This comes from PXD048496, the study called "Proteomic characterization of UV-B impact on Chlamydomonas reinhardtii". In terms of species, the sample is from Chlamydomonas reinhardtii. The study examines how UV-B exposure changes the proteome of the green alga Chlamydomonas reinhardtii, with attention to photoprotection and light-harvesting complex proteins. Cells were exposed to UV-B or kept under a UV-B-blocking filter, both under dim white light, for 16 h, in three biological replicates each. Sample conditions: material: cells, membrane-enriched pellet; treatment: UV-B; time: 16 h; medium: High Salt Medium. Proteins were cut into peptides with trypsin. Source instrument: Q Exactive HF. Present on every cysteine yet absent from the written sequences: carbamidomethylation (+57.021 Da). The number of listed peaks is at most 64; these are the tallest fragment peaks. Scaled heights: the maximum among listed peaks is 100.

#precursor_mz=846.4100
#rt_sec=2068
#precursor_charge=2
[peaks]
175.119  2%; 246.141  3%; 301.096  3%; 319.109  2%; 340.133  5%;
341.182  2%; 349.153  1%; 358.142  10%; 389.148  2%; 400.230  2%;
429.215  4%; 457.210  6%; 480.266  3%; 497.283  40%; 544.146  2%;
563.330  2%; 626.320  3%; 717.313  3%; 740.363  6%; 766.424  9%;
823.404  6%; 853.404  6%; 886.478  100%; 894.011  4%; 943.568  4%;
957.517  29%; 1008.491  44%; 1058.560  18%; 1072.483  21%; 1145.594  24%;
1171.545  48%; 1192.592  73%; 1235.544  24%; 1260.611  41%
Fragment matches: 175.12 (y(1)); 563.33 (y(5)); 886.48 (y(8)); 957.52 (y(9)); 1058.56 (y(10)); 1145.59 (y(11)); 1260.61 (y(12)); 319.11 (b(3)); 301.10 (b(3)-H2O); 389.15 (internal CID)
Leading candidate: ASCIDSTAPPEAVFAR
Probability correct: 99%
Mods: only the fixed ones; Precursor error: +4.1 ppm; Protein match: rRNA 2'-O-methyltransferase fibrillarin (CHLRE_02g077300v5, A8IA86); Protein positions: 260-275; Taxon: Chlamydomonas reinhardtii; Residues the ladder does not order: A1-C3, P9-E11, A12-A15